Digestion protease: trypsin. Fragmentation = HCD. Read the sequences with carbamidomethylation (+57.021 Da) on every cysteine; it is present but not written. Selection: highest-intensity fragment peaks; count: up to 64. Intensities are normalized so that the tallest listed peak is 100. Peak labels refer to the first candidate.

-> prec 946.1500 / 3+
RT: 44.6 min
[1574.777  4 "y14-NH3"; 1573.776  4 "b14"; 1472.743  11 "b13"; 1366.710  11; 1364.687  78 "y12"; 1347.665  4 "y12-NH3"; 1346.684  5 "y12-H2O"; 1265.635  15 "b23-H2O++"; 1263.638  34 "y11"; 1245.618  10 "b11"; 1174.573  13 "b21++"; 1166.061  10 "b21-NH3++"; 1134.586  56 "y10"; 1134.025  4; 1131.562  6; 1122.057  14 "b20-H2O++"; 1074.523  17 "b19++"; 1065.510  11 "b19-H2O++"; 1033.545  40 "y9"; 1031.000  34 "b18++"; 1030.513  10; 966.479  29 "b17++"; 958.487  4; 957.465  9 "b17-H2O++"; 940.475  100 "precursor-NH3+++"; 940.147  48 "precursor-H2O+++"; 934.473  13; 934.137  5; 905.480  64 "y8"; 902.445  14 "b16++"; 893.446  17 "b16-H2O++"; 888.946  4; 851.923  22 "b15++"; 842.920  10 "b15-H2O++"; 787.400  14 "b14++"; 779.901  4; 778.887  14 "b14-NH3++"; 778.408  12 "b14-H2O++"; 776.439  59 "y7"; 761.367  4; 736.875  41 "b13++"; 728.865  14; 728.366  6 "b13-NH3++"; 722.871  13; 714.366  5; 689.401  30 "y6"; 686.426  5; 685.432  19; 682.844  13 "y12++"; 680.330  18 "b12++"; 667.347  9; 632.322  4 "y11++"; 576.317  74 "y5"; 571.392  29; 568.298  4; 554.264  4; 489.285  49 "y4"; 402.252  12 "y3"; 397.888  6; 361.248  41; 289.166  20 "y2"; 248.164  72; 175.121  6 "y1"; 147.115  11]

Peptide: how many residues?
25 amino acid residues.

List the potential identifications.
1. TLAEVLSRCSQNITETQESLSSLNR, 99%

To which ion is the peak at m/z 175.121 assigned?
Assignment for m/z 175.121: y1, i.e. the last residue (R), charge 1+.

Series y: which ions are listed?
y1, y2, y3, y4, y5, y6, y7, y8, y9, y10, y11 and y12.

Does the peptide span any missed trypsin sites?
Total missed: 1 (after R8).